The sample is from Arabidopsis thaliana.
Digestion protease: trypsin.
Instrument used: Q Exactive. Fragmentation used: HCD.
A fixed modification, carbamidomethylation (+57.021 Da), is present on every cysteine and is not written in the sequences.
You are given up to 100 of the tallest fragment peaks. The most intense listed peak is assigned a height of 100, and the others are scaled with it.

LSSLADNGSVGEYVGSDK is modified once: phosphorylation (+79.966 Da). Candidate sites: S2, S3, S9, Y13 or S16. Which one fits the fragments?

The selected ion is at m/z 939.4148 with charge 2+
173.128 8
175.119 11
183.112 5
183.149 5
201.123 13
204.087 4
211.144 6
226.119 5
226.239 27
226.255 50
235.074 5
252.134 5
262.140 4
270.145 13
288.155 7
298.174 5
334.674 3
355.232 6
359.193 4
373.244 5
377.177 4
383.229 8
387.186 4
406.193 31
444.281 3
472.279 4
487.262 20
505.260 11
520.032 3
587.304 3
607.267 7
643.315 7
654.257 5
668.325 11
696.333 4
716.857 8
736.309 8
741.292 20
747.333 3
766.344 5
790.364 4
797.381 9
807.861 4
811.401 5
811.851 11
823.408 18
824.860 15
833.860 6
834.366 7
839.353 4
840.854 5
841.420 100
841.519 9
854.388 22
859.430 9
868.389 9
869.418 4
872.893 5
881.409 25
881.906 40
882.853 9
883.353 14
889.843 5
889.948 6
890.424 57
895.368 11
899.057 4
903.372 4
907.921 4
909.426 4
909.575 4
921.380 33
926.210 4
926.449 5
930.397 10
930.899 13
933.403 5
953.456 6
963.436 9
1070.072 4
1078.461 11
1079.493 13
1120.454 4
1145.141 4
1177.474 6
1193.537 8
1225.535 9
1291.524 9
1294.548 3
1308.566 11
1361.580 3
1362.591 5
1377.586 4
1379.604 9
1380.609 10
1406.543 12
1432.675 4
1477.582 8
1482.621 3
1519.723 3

Site = S9; peptide = LSSLADNGS(ph)VGEYVGSDK. The ions y(6)+ at 668.325, y(8)+ at 854.388 and y(9)+ at 953.456 fit S9 and not Y13. Looking at y(12)+ at 1291.524, y(13)+ at 1406.543 and y(14)+ at 1477.582, the match is with S9, not with S3. It is S9, and not S2, that fits b(2)+ at 201.123, y(12)+ at 1291.524 and y(13)+ at 1406.543.

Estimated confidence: 99%
Identified fragments:
m/z 173.13: a(2)+
m/z 183.11: b(2)-H2O+
m/z 201.12: b(2)+
m/z 262.14: y(2)+
m/z 270.15: b(3)-H2O+
m/z 288.16: b(3)+
m/z 359.19: internal SSLA
m/z 383.23: b(4)-H2O+
m/z 387.19: internal SLAD
m/z 406.19: y(4)+
m/z 444.28: a(5)+
m/z 472.28: b(5)+
m/z 505.26: y(5)+
m/z 587.30: b(6)+
m/z 668.33: y(6)+
m/z 790.36: y(16)-H3PO4++
m/z 839.35: y(16)++
m/z 854.39: y(8)+
m/z 890.42: precursor-H3PO4++
m/z 926.45: b(10)-H3PO4+
m/z 930.40: precursor-H2O++
m/z 930.90: precursor-NH3++
m/z 953.46: y(9)+
m/z 1079.49: y(11)-H3PO4+
m/z 1120.45: y(10)+
m/z 1177.47: y(11)+
m/z 1193.54: y(12)-H3PO4+
m/z 1291.52: y(12)+
m/z 1308.57: y(13)-H3PO4+
m/z 1379.60: y(14)-H3PO4+
m/z 1380.61: y(14)-H3PO4+ M+1
m/z 1406.54: y(13)+
m/z 1477.58: y(14)+